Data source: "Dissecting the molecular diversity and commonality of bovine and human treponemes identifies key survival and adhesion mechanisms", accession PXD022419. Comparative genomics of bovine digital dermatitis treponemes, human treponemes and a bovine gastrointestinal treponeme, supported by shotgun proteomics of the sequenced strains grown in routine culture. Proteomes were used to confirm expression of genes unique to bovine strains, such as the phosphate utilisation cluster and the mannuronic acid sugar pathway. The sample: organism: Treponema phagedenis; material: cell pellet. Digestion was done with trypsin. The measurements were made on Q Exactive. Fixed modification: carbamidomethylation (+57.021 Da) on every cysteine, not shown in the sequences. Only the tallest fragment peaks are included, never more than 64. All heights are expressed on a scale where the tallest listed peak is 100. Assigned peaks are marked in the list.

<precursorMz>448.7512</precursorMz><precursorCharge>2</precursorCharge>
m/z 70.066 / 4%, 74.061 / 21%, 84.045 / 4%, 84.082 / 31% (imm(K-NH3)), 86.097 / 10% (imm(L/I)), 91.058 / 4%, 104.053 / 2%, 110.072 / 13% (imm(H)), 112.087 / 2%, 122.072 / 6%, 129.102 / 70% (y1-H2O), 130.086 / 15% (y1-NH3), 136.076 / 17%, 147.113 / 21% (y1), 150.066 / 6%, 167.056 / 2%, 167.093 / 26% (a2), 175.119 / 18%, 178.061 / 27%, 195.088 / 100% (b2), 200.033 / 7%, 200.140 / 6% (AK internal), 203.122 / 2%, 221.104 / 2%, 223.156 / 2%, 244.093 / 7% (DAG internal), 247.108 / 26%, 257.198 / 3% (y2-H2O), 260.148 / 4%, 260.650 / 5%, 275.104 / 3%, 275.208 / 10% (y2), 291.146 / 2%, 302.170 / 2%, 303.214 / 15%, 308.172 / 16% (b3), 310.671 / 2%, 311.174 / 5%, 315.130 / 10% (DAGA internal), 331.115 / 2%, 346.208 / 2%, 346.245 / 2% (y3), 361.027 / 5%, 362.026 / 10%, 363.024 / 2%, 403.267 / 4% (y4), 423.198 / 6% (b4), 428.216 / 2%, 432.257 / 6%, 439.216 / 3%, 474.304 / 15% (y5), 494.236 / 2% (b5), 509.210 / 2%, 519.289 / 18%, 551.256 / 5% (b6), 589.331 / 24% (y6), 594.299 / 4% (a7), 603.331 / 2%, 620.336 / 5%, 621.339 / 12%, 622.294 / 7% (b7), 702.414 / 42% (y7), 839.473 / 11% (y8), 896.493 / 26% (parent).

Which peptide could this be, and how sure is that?
GHIDAGAKK
Conf.: high, 99%

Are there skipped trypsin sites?
1, on the C-terminal side of K8.

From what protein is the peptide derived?
Glyceraldehyde-3-phosphate dehydrogenase (gapA, A0A0B7GZA6, Treponema phagedenis), residues 114 to 122; the same sequence is also encoded elsewhere (other genes: 1).

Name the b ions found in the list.
b2, b3, b4, b5, b6 and b7.

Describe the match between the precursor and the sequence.
A theoretical m/z of 448.7511 puts the error at +0.3 ppm.